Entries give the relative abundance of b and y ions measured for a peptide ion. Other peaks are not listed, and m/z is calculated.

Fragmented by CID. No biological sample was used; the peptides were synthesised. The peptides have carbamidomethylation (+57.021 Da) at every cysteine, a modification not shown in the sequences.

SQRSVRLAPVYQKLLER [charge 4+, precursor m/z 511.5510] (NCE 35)
175.1190	57	y1
209.1264	2	y3^2+
216.0979	4	b2
220.1464	1	y5^3+
230.1192	1	b4^2+
262.8326	1	y6^3+
265.6685	25	y4^2+
276.4997	2	b7^3+
300.1788	9	b8^3+
304.1616	58	y2
317.1870	2	y7^3+
329.7159	55	y5^2+
332.5297	21	b9^3+
350.2098	2	y8^3+
357.7039	29	b6^2+
365.5525	2	b10^3+
372.1990	12	b3
382.5608	16	y9^3+
393.7452	10	y6^2+
406.2398	10	y10^3+
414.2459	10	b7^2+
417.2456	328	y3
459.2310	9	b4
462.5931	6	b12^3+
475.2769	36	y7^2+
498.2909	19	b9^2+
505.2914	1	b13^3+
524.8111	10	y8^2+
528.9910	14	y13^3+
530.3297	629	y4
547.8251	658	b10^2+
558.2994	74	b5
573.3375	58	y9^2+
580.6808	38	b15^3+
608.8561	30	y10^2+
610.0354	9	y15^3+
623.6950	50	b16^3+
629.3568	569	b11^2+
652.7216	14	y16^3+
658.4246	324	y5
665.3981	23	y11^2+
693.3860	999	b12^2+
714.4006	3	b6
743.4487	2	y12^2+
757.4335	291	b13^2+
786.4832	57	y6
813.9756	16	b14^2+
827.4846	1	b7
836.4988	1	y14^2+
870.5176	9	b15^2+
898.5217	2	b8
914.5494	4	y15^2+
949.5466	10	y7
978.5787	1	y16^2+
995.5745	1	b9
1048.6150	1	y8
1094.6429	1	b10
1145.6677	1	y9
1257.7062	1	b11

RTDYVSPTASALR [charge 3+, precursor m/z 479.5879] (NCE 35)
175.1190	12	y1
180.1237	1	y3^2+
187.0951	3	b3^2+
223.6397	1	y4^2+
258.1561	3	b2
259.1583	8	y5^2+
268.6268	8	b4^2+
288.2030	38	y2
309.6821	4	y6^2+
318.1610	98	b5^2+
358.2085	999	y7^2+
359.2401	88	y3
361.6770	450	b6^2+
373.1830	18	b3
401.7245	393	y8^2+
410.2034	9	b7^2+
446.2722	176	y4
451.2587	12	y9^2+
460.7273	156	b8^2+
496.2458	91	b9^2+
517.3093	91	y5
536.2463	170	b4
539.7618	83	b10^2+
575.2804	27	b11^2+
590.3038	2	y11^2+
618.3569	61	y6
631.8224	21	b12^2+
635.3148	562	b5
640.8277	1	y12^2+
715.4097	162	y7
722.3468	775	b6
802.4418	55	y8
819.3995	3	b7
901.5101	1	y9
920.4472	3	b8

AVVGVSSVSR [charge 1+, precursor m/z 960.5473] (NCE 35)
270.1812	22	b3
327.2027	804	b4
361.2194	283	y3
426.2711	999	b5
448.2514	588	y4
513.3031	345	b6
535.2834	420	y5
600.3351	314	b7
634.3519	203	y6
691.3734	444	y7
699.4036	186	b8
786.4356	100	b9
790.4418	373	y8
889.5101	97	y9

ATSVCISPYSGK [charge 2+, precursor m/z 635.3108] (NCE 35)
319.6609	2	y6^2+
376.2029	9	y7^2+
505.7524	51	y9^2+
519.2231	61	b5
551.2824	501	y5
599.7922	36	y11^2+
638.3144	718	y6
719.3392	98	b7
751.3985	516	y7
816.3920	6	b8
911.4291	999	y8
979.4553	54	b9
1010.4976	138	y9
1066.4874	43	b10
1097.5295	180	y10
1123.5088	14	b11
1198.5773	1	y11

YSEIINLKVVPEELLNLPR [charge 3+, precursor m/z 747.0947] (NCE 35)
251.1026	20	b2
272.1717	155	y2
363.2371	16	y6^2+
380.1452	43	b3
385.2558	88	y3
427.7584	12	y7^2+
481.2713	11	b8^2+
492.2797	4	y8^2+
493.2293	86	b4
499.2987	329	y4
530.8055	64	b9^2+
540.8060	999	y9^2+
580.3397	230	b10^2+
590.3402	113	y10^2+
606.3134	80	b5
612.3828	321	y5
628.8661	30	b11^2+
639.8745	4	y11^2+
693.3874	55	b12^2+
703.9219	137	y12^2+
720.3563	42	b6
725.4669	136	y6
757.9087	61	b13^2+
760.4639	68	y13^2+
814.4507	331	b14^2+
817.4854	423	y14^2+
833.4404	71	b7
854.5094	142	y7
870.9927	267	b15^2+
928.0142	190	b16^2+
930.5695	234	y16^2+
961.5353	53	b8
983.5520	45	y8
984.5562	567	b17^2+
995.0908	243	y17^2+
1033.0826	25	b18^2+
1060.6038	154	b9
1080.6047	687	y9
1159.6721	693	b10
1179.6732	18	y10
1278.7416	7	y11
1385.7675	14	b12
1406.8365	1	y12
1514.8101	11	b13
1519.9207	1	y13
1627.8942	3	b14

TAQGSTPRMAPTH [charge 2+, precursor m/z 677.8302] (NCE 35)
257.1244	56	y2
301.1506	48	b3
354.1772	444	y3
356.6816	12	y6^2+
358.1721	34	b4
400.2065	21	b8^2+
405.2080	13	y7^2+
425.2143	67	y4
445.2041	21	b5
455.7318	21	y8^2+
499.2478	47	y9^2+
501.2453	18	b10^2+
527.7585	205	y10^2+
546.2518	36	b6
549.7717	41	b11^2+
556.2548	59	y5
591.7878	999	y11^2+
600.2955	60	b12^2+
627.3064	206	y12^2+
643.3046	25	b7
712.3559	30	y6
799.4057	59	b8
809.4087	680	y7
910.4564	302	y8
930.4462	118	b9
997.4884	180	y9
1001.4833	975	b10
1054.5099	502	y10
1098.5360	60	b11
1182.5684	85	y11
1199.5837	550	b12
1253.6056	7	y12

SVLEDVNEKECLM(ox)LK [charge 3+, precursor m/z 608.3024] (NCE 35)
187.1077	59	b2
204.1198	1	y3^2+
260.1969	2	y2
300.1918	27	b3
340.6771	1	y5^2+
405.1984	1	y6^2+
407.2323	4	y3
429.2344	15	b4
469.2459	7	y7^2+
520.3163	6	y4
533.7672	7	y8^2+
544.2613	11	b5
572.2800	14	b10^2+
590.7887	34	y9^2+
640.3229	21	y10^2+
643.3297	7	b6
680.3470	7	y5
697.8364	175	y11^2+
708.8374	1	b12^2+
757.3727	2	b7
782.3551	3	b13^2+
809.3896	12	y6
818.8997	999	y13^2+
838.8972	4	b14^2+
868.4339	5	y14^2+
886.4153	3	b8
937.4846	2	y7
1014.5102	2	b9
1066.5271	1	y8
1143.5529	1	b10
1180.5701	1	y9
1279.6384	1	y10
1416.6675	1	b12